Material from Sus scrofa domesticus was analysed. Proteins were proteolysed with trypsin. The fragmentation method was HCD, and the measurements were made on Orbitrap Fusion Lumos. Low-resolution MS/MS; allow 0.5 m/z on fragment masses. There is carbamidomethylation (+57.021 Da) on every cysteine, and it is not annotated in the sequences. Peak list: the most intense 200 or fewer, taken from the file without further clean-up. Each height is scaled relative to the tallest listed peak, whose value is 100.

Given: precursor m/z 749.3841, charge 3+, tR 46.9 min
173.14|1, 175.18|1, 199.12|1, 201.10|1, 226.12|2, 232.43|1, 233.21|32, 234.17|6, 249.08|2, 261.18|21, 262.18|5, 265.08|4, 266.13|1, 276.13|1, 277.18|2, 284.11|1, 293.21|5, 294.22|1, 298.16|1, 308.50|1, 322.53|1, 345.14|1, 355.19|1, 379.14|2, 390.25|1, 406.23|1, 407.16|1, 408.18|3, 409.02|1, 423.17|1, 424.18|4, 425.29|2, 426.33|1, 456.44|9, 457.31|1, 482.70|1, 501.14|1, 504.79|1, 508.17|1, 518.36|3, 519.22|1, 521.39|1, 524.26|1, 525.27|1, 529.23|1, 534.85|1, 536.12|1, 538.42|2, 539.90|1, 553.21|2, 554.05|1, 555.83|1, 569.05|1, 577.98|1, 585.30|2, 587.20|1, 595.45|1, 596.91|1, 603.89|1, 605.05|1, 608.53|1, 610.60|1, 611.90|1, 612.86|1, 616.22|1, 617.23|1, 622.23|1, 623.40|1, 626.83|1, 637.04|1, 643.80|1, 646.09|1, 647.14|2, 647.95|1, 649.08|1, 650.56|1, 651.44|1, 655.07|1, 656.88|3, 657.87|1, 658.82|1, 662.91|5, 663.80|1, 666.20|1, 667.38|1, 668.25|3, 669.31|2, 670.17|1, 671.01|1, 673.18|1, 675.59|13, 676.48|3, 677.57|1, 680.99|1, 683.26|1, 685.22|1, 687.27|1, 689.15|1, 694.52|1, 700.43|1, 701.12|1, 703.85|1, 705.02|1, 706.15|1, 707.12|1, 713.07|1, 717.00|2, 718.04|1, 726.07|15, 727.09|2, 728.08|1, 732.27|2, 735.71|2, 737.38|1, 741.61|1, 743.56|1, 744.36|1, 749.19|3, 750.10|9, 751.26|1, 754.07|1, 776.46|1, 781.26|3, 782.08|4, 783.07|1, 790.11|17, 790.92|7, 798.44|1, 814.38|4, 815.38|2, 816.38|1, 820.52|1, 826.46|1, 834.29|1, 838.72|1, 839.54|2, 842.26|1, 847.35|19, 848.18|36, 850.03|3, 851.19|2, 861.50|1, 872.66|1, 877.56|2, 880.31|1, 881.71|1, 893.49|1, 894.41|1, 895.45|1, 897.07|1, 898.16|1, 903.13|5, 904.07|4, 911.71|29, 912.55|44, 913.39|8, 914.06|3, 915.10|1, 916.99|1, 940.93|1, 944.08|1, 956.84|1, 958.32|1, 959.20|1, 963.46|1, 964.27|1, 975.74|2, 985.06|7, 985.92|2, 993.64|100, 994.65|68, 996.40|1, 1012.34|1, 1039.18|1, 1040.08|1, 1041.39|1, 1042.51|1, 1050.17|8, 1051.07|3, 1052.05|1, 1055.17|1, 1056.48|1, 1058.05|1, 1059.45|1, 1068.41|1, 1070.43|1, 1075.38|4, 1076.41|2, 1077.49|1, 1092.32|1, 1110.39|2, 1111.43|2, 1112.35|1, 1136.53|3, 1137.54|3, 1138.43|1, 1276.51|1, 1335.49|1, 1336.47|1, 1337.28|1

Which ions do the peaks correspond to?
233.21 = a(2); 261.18 = b(2); 424.18 = b(3); 456.44 = y(8)++; 518.36 = y(4); 519.22 = y(4) 13C; 647.14 = y(11)++; 662.91 = y(17)+++; 668.25 = b(5); 669.31 = b(5) 13C; 675.59 = y(12)++; 726.07 = y(13)++; 790.11 = y(14)++; 814.38 = y(7); 815.38 = y(7) 13C; 847.35 = y(15)++; 903.13 = y(16)-H2O++; 911.71 = y(8) or y(16)++; 993.64 = y(17)++; 1050.17 = y(18)++; 1110.39 = b(9); 1111.43 = b(9) 13C; 1136.53 = y(10)

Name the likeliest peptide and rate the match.
FLYEDQTGRPQPPAQPVFR (prob. 0.99)